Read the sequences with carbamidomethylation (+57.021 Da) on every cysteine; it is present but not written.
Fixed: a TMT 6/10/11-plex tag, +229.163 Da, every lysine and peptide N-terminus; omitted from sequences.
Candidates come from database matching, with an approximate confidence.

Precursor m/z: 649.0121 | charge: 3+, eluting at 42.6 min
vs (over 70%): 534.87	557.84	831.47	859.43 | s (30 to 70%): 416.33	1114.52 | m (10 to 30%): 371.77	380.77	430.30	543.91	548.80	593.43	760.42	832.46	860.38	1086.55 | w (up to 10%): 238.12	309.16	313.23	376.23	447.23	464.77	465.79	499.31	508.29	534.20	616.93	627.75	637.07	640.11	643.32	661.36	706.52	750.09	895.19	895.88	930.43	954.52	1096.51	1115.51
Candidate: AGTTTVAPSAPDISANSR (high, 90%)
PTMs: only the fixed ones
Molecular formula: C78[13C]4H138N23[15N]O30
Monoisotopic mass: 1944.0115 Da
Mass error: +1.5 ppm
Bonds covered: 9 of 17
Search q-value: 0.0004
Protein: Little elongation complex subunit 2 (ICE2, Q659A1)
Protein positions: 437-454
Precursor neutral mass: 1944.014 Da
Annotated peaks: y3 (376.23), b6^2+ (380.77), b7^2+ (416.33), y8^2+ (430.30), y4 (447.23), b8^2+ (464.77), b9-H2O^2+ (499.31), b9^2+ (508.29), y5 (534.20), b10-H2O^2+ (534.87), b10^2+ (543.91), y11-H2O^2+ (548.80), y11^2+ (557.84), y12^2+ (593.43), b5 (661.36), b13^2+ (706.52), b14^2+ (750.09), b6 (760.42), b7 (831.47), b7 isotope (832.46), y8 (859.43), y8 isotope (860.38), y9 (930.43), b10 (1086.55), y11-H2O (1096.51), y11 (1114.52), y11 isotope (1115.51)

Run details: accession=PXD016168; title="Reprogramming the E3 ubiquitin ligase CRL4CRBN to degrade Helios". Biological source: Homo sapiens. Experimental condition: run type: fraction series; strain: Jurkat; material: cells; health: T-cell acute lymphoblastic leukemia cell line; time: 4 hours; tmt channels: vehicle (DMSO) x3, ALV1 1 µM, ALV2 1 µM; fraction: 2. Proteins were digested with trypsin. Instrument: Orbitrap Fusion Lumos, CID. The fragment scans are low resolution (about ±0.5 m/z).